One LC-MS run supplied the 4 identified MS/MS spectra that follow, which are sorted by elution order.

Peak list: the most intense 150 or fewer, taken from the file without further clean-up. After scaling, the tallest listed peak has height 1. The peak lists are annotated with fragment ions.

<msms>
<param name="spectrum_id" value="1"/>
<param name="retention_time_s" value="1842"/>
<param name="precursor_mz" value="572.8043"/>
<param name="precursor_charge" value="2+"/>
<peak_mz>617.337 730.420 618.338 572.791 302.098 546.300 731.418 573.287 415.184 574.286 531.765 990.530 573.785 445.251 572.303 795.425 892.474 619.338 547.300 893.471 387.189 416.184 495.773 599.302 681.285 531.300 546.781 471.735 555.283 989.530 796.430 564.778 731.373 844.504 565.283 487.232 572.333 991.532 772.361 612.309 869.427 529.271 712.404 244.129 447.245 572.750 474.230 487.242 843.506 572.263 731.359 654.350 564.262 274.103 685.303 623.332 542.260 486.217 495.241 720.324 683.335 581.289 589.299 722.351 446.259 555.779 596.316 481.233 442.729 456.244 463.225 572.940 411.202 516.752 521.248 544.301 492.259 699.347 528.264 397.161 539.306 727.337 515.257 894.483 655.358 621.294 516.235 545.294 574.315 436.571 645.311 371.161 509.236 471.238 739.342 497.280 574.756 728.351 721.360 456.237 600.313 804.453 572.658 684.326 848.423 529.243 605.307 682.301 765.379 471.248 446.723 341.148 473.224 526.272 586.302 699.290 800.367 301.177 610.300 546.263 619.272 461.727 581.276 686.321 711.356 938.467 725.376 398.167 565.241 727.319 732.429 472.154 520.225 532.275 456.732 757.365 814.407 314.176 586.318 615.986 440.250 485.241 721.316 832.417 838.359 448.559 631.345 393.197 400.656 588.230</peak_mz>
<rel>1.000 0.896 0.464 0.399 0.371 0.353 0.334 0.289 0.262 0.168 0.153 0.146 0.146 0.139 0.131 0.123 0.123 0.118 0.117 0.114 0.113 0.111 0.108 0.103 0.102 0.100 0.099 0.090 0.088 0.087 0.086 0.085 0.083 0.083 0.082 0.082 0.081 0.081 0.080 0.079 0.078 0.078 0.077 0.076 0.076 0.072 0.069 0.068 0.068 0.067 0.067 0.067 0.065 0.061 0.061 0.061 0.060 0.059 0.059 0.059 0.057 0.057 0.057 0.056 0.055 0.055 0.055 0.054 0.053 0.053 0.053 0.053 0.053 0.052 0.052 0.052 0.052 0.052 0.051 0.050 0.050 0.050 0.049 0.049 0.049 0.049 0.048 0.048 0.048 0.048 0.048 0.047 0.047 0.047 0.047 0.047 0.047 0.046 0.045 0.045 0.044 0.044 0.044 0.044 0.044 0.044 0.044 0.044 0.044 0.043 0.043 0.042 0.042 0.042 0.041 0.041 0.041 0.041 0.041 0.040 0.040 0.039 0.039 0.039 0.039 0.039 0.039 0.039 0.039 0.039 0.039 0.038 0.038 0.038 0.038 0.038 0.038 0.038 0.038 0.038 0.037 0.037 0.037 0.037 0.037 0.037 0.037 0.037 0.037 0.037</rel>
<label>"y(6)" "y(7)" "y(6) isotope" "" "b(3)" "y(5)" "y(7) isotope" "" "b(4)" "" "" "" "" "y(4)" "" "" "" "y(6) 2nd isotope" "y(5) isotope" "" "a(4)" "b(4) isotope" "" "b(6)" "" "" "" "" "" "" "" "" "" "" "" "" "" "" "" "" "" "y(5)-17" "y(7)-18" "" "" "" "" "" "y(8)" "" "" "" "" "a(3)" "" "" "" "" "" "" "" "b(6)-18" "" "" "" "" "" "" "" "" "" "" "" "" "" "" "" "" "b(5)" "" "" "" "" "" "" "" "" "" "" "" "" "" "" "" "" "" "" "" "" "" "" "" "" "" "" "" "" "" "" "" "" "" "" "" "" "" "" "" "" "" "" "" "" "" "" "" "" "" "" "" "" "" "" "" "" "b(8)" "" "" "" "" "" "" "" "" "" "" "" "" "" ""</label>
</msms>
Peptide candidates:
#1 DGEIIATGVNR (99%)
Modifications: none
Error: +4.9 ppm

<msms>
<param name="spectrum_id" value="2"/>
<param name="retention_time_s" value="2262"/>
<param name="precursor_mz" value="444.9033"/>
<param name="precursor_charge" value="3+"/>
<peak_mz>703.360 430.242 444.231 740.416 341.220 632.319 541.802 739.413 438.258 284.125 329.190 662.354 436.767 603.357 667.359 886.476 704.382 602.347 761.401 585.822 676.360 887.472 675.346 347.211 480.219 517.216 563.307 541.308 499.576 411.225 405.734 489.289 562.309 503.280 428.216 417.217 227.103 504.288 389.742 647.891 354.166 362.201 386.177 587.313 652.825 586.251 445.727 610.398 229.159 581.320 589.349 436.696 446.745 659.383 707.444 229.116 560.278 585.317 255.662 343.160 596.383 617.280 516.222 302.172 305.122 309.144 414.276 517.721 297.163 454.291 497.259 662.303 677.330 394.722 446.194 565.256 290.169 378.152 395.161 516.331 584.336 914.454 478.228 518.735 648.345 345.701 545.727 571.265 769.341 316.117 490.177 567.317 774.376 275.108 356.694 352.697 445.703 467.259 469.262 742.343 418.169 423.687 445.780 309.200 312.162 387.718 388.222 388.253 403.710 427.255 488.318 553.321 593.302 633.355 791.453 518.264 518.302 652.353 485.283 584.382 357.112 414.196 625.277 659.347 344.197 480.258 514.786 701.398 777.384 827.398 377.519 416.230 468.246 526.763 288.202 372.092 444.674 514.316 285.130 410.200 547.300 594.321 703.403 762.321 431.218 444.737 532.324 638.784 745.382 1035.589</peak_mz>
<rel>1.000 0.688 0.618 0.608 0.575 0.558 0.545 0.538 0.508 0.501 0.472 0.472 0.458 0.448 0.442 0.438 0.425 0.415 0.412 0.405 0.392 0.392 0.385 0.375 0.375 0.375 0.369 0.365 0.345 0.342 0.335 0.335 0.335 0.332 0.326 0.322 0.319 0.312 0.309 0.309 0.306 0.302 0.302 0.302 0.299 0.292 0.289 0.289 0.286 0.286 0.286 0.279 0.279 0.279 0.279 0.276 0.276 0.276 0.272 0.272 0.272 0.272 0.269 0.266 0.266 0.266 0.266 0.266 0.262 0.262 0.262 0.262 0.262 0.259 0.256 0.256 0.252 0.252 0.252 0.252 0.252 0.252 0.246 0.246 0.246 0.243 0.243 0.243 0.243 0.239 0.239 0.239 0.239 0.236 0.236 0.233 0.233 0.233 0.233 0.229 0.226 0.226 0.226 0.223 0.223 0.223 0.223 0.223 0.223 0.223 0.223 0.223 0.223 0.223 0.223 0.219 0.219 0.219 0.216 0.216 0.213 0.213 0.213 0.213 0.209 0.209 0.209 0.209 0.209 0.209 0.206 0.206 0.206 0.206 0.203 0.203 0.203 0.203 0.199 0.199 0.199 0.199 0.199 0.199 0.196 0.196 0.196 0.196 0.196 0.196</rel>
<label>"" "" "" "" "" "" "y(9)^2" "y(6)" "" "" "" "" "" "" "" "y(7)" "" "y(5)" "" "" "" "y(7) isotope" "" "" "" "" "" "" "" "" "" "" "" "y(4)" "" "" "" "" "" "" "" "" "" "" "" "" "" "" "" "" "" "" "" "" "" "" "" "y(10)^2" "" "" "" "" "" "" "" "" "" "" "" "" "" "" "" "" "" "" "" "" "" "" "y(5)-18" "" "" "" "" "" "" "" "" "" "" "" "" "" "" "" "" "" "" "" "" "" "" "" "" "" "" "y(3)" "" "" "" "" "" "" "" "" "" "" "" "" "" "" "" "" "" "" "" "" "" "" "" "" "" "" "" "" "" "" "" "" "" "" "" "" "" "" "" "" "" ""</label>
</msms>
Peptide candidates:
#1 YSPVFHVDQIK (90%)
Modifications: none
Error: +0.5 ppm

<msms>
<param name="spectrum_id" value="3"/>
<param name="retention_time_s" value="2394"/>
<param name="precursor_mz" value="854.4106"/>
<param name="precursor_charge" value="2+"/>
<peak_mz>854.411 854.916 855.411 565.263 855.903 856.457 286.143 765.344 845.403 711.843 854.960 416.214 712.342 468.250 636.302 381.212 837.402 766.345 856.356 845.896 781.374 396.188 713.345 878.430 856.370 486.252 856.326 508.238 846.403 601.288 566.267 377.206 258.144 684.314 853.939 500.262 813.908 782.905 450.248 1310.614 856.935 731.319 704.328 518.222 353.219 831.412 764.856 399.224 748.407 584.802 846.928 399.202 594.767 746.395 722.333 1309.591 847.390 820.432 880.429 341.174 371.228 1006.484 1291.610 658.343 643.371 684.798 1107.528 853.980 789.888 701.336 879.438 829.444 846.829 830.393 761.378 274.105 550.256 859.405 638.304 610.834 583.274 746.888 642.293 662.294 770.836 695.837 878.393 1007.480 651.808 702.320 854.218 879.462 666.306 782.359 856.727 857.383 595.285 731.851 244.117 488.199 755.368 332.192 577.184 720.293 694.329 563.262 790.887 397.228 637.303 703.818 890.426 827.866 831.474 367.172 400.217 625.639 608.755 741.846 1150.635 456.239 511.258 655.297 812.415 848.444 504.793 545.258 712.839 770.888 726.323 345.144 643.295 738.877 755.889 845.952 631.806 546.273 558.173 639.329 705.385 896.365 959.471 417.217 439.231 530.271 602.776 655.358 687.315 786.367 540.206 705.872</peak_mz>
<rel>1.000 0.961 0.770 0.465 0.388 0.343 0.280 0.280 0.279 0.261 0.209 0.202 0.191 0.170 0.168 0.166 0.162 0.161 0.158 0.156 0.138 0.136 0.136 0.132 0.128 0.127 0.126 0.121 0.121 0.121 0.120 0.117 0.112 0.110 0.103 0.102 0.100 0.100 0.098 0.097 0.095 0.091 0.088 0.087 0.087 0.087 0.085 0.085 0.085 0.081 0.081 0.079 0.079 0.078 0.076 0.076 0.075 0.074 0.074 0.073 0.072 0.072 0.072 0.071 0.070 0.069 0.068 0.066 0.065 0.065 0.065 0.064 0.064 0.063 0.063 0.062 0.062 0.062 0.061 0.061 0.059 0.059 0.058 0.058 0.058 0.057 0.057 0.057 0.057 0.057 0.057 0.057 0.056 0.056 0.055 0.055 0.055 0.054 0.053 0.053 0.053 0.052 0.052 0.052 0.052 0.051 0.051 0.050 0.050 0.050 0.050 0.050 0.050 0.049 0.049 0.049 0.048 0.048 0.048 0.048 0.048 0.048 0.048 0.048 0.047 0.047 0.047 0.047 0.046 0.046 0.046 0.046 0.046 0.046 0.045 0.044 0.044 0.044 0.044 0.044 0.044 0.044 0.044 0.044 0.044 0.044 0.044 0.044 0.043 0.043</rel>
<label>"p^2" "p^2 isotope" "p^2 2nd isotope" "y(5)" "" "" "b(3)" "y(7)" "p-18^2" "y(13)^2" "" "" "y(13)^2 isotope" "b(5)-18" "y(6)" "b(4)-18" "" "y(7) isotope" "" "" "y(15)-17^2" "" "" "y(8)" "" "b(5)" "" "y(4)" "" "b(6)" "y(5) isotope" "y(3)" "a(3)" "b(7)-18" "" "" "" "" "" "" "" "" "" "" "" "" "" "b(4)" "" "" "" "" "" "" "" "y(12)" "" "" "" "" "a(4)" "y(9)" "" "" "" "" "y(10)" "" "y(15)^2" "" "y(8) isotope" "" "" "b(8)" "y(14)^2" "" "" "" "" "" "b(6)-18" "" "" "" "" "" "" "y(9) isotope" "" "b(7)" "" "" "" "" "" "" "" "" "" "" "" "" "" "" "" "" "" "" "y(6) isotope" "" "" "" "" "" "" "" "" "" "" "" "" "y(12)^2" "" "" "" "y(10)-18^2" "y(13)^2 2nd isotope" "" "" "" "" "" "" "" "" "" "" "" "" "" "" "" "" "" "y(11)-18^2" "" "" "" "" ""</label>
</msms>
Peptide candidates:
#1 EGVLSDTQLEAGMTEK (99%)
Modifications: none
Error: +2.0 ppm

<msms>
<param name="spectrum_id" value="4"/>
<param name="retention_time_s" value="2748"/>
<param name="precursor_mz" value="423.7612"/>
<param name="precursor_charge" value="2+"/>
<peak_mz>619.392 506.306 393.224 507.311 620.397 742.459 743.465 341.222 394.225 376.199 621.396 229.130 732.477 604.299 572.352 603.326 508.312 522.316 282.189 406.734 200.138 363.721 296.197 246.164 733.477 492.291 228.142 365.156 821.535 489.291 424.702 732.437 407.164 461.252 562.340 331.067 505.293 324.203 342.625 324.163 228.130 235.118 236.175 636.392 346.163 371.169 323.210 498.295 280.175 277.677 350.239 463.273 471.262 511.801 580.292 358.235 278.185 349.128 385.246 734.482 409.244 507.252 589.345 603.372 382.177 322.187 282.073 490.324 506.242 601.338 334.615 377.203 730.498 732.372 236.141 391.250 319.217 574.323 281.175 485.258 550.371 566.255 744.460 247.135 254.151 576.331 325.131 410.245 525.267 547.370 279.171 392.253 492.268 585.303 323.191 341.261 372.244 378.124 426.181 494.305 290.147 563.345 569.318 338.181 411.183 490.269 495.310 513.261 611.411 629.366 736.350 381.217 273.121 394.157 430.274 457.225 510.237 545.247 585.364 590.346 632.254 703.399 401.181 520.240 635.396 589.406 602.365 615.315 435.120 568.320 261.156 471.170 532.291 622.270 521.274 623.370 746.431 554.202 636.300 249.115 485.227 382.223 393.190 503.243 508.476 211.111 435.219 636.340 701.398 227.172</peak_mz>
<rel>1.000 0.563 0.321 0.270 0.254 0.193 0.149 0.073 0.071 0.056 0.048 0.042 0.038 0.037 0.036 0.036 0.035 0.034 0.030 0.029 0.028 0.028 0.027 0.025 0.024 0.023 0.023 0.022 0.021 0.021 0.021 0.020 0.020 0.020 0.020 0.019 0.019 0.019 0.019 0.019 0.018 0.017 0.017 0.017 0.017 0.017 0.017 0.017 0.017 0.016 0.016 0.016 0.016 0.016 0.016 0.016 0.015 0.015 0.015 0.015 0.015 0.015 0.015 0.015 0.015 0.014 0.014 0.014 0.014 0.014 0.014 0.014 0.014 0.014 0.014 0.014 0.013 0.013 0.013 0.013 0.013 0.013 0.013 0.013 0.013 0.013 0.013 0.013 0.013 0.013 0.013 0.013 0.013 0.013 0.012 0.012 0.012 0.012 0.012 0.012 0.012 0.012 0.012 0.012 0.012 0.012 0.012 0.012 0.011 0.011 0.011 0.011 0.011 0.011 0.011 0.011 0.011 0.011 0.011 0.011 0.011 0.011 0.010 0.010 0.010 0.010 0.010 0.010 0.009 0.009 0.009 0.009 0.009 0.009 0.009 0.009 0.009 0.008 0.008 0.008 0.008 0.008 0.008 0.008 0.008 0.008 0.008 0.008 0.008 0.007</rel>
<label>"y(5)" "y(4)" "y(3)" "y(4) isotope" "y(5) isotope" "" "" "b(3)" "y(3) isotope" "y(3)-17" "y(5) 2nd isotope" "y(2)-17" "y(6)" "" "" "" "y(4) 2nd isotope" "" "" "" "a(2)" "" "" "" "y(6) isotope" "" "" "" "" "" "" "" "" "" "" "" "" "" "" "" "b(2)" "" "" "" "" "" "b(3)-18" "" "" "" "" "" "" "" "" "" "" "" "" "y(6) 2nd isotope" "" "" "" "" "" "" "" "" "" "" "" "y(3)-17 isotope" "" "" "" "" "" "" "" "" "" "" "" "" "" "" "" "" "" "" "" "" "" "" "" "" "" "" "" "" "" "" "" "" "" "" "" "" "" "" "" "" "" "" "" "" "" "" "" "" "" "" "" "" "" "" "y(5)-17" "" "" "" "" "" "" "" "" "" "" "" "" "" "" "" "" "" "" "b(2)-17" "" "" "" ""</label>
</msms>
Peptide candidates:
#1 NLILFAR (95%)
Modifications: none
Error: -5.3 ppm

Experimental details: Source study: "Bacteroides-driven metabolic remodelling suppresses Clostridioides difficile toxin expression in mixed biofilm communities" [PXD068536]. Sample origin: Phocaeicola dorei CL02T00C15. Biofilms in SAB+ medium under anaerobic conditions; tryptic digestion; label-free nanoLC (C18 PepSep) coupled to timsTOF Pro in DDA-PASEF mode. Experimental condition: strain: CL02T00C15; medium: SAB+ broth. Digestion of the proteins employed trypsin. The mass spectrometer used for acquisition was timsTOF Pro.